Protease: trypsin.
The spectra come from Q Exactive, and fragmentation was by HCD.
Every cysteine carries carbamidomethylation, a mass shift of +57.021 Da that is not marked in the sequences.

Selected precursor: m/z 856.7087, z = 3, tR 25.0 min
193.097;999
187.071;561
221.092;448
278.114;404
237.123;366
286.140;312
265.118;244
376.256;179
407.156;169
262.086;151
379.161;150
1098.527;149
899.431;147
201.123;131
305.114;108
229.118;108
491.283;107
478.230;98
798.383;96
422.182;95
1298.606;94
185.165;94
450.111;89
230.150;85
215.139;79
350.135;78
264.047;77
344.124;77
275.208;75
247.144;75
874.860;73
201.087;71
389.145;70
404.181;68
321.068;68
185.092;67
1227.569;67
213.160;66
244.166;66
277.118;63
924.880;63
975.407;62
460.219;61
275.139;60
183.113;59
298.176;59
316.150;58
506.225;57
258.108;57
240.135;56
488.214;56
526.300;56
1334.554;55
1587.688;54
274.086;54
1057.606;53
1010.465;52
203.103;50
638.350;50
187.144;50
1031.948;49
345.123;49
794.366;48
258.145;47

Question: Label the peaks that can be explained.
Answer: 193.097 a_2; 221.092 b_2; 258.108 int GEA; 275.208 y_2; 286.140 int GEV; 350.135 b_3; 376.256 y_3; 491.283 y_4; 638.350 y_5; 798.383 y_6; 899.431 y_7; 1010.465 y_8-NH3; 1098.527 y_9; 1227.569 y_10; 1298.606 y_11

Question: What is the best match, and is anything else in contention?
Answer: {"YGEVLTTCCGEAEAQTCFDTKK": "99%"}